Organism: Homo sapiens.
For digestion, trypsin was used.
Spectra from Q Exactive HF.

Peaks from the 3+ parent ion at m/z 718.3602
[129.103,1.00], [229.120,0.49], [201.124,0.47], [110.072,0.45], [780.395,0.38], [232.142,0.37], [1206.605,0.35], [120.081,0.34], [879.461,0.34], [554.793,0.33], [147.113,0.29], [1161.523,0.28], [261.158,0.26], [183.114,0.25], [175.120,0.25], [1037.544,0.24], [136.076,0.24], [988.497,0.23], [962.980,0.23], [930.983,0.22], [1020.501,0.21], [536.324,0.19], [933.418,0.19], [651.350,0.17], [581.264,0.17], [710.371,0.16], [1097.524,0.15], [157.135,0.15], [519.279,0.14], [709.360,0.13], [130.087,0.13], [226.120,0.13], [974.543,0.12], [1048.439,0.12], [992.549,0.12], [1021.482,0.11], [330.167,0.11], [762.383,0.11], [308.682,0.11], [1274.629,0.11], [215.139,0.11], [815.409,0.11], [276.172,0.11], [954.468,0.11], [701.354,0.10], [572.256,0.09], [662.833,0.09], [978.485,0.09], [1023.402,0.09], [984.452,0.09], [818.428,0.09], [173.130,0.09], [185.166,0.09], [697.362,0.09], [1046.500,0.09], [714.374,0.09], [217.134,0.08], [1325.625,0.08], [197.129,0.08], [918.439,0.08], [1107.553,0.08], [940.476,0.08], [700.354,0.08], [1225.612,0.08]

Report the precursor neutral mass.
Using (m/z − 1.00728) × 3, the mass is 2152.059 Da.

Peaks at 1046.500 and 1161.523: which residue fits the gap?
The residue mass of aspartate (D) is 115.027, which matches the gap of 115.023.

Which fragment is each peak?
129.10 is y1-H2O+ | 229.12 is b2+ | 201.12 is a2+ | 780.40 is y6+ | 120.08 is F immonium | 879.46 is y7+ | 147.11 is y1+ | 1161.52 is b10+ | 261.16 is y2+ | 988.50 is y17-CH4SO++ | 962.98 is y16++ | 930.98 is y16-CH4SO++ | 1020.50 is y17++ | 536.32 is y4+ | 651.35 is y5+ | 581.26 is b10++ | 1097.52 is b10-CH4SO+ | 130.09 is y1-NH3+ | 974.54 is y8-H2O+ | 992.55 is y8+ | 330.17 is int(SEL) | 762.38 is y6-H2O+ | 1274.63 is b11+ | 276.17 is int(FK) | 954.47 is y16-NH3++ | 572.26 is b10-H2O++ | 697.36 is b6-NH3+ | 1046.50 is b9+ | 714.37 is b6+ | 918.44 is b8+

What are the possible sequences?
LDSELRGM[Oxidation]QDLVEDFKNK (0.99)

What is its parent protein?
Keratin, type II cytoskeletal 6A (KRT6A, P02538), residues 235 to 252.